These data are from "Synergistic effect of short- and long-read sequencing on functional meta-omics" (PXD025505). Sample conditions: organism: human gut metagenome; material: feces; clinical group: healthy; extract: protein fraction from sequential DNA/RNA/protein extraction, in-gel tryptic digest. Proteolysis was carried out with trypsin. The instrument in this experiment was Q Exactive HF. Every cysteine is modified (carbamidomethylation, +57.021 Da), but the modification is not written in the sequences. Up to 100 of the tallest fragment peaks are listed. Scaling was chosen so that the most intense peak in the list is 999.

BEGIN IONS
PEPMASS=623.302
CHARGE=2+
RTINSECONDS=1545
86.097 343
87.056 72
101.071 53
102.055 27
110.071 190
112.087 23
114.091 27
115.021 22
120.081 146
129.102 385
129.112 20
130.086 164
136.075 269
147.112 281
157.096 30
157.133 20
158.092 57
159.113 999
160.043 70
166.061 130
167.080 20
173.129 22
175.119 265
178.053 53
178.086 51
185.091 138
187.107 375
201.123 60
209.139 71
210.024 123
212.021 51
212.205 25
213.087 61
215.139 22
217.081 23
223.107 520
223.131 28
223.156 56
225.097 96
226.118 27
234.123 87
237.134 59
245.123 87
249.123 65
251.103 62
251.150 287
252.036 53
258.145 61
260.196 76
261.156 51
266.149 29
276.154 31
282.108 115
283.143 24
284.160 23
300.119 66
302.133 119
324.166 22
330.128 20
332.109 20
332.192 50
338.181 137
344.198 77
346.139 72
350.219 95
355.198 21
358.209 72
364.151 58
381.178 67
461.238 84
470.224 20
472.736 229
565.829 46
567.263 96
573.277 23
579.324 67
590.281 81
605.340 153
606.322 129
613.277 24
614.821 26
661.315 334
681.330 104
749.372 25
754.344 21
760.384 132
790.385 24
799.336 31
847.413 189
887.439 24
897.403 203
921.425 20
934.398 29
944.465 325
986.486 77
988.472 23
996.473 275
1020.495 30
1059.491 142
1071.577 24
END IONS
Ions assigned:
mz,ion
87.056,Imm-N
102.055,Imm-E
129.102,y1-H2O
130.086,y1-NH3
147.112,y1
159.113,a2
187.107,b2
258.145,SVA internal
261.156,y2
266.149,PSV-H2O internal
282.108,DPS-H2O internal
284.160,PSV internal
300.119,DPS internal
302.133,b3
330.128,AEE internal
332.192,y3
355.198,PSVA internal
381.178,b4-H2O
461.238,y4
472.736,y9++
590.281,y5
613.277,PSVAEE internal
661.315,y6
760.384,y7
847.413,y8
944.465,y9
1059.491,y10
Matches:
1. SVDPSVAEEANK (prob. 0.99)
Formula: C51H84N14O22
Calculated mass: 1244.5885 Da
Matched intensity: 43%